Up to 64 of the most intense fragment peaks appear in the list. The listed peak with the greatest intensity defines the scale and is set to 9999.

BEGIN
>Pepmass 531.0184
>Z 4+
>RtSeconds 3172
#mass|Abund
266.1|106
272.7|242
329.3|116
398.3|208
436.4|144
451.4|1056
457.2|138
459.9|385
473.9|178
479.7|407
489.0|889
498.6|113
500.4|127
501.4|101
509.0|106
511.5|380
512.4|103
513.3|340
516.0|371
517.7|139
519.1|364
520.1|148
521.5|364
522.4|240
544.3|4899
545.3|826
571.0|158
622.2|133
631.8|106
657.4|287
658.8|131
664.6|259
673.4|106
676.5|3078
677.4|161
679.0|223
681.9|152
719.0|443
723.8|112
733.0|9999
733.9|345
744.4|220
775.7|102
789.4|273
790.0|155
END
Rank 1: TRLEEDMHQPNIIPYHK
Match probability: 99%
Mods: none | Theoretical neutral mass: 2120.0473 Da | Mass error: -1.3 ppm | Intensity explained: 75% | Cleavages seen: 4 of 16 | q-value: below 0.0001 | Protein: GCN5-related N-acetyltransferase (NWMN_2157, A0A0H3K9Y0) | Protein positions: 141-157 | Protein's organism: Staphylococcus aureus | Measured neutral mass: 2120.044 Da
Peaks accounted for: y(4) = 544.3; y(4)^2 = 272.7; y(5) = 657.4; b(6) = 744.4; b(11)^2 = 676.5; b(11)^3 = 451.4; b(12)^2 = 733.0; b(12)^3 = 489.0; b(13)^2 = 789.4; y(4) 13C = 545.3

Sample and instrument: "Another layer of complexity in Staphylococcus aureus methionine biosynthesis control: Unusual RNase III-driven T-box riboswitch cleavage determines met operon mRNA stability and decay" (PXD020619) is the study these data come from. The biological source of the sample is Staphylococcus aureus subsp. aureus str. Newman. Sample conditions: strain: Newman; material: cells; medium: chemically defined medium without methionine; treatment: methionine addition after methionine deprivation; dose: 10 mM methionine; time: 240 min after methionine addition; method: Orbitrap Elite, label-free. The digest was prepared with trypsin. Tandem mass spectra were obtained by CID. Fragment m/z values are accurate only to about 0.5.